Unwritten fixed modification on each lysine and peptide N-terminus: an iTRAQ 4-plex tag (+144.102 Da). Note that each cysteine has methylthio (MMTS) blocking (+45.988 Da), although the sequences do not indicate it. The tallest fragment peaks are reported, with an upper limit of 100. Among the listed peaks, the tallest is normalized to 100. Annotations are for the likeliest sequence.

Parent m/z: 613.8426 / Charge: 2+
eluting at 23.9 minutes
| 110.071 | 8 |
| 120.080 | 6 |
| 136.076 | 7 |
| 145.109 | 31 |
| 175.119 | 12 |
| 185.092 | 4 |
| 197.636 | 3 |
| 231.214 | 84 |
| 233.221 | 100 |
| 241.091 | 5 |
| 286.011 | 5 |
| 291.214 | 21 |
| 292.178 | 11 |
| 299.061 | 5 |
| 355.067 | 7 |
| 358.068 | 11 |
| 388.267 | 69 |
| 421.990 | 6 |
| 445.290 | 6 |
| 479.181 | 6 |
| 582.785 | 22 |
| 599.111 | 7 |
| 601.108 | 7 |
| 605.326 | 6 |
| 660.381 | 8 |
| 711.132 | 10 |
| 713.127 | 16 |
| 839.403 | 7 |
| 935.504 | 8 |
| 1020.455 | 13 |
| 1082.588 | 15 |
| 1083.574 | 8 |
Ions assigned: 291.21 y1 +K, 388.27 y2 +P, 660.38 y5 +SNA, 935.50 y7 +FQ, 292.18 b1 +F, 839.40 b6, 605.33 parent-NH3++, 120.08 imm F, 145.11 cleaved tag
Best match: FFQSNAPK
Assignment confidence: probable, 95%
Modified residues: only the fixed ones
Share of listed intensity explained: 31%
Cleavages seen: 4 of 7
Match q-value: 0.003
Measured neutral mass: 1225.671 Da
Residues the ladder does not order: F2-Q3, S4-A6

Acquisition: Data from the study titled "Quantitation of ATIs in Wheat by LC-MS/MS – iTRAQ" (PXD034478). Species listed for the study: Triticum aestivum and Triticum turgidum subsp. durum. Digest: trypsin. Data acquired on Q Exactive HF.